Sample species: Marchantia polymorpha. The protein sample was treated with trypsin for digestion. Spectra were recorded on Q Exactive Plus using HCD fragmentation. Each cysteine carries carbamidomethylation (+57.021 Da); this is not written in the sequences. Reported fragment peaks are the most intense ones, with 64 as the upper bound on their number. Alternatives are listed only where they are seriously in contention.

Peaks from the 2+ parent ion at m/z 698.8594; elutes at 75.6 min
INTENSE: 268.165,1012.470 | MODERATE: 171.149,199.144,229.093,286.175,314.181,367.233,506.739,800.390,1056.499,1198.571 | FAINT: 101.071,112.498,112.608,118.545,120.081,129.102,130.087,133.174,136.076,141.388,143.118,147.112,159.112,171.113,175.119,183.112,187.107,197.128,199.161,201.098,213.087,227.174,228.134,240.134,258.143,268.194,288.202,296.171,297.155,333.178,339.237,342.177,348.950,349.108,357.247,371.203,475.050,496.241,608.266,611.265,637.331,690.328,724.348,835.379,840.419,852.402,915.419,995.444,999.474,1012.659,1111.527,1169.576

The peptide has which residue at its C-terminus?
Arginine, R.

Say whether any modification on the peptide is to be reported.
Negative.

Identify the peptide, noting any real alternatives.
VVSVPDYGYELR (high)

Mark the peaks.
1012.470 -> y8+, 268.165 -> b3-H2O+, 171.149 -> a2+, 1198.571 -> y10+, 199.144 -> b2+, 800.390 -> y6+, 286.175 -> b3+, 506.739 -> y8++, 367.233 -> b4-H2O+, 159.112 -> VS-CO internal, 288.202 -> y2+, 187.107 -> VS internal, 915.419 -> y7+, 175.119 -> y1+, 213.087 -> PD internal, 637.331 -> y5+, 136.076 -> imm. Y, 995.444 -> y8-NH3+, 197.128 -> VP internal
Looks chimeric with: GGGGIGFQLDYGEK (2+), giving 147.112 -> y1+, 229.093 -> b4+, 333.178 -> y3+, 342.177 -> b5+, 496.241 -> y4+, 611.265 -> y5+, 724.348 -> y6+, 852.402 -> y7+, 999.474 -> y8+, 1056.499 -> y9+, 1169.576 -> y10+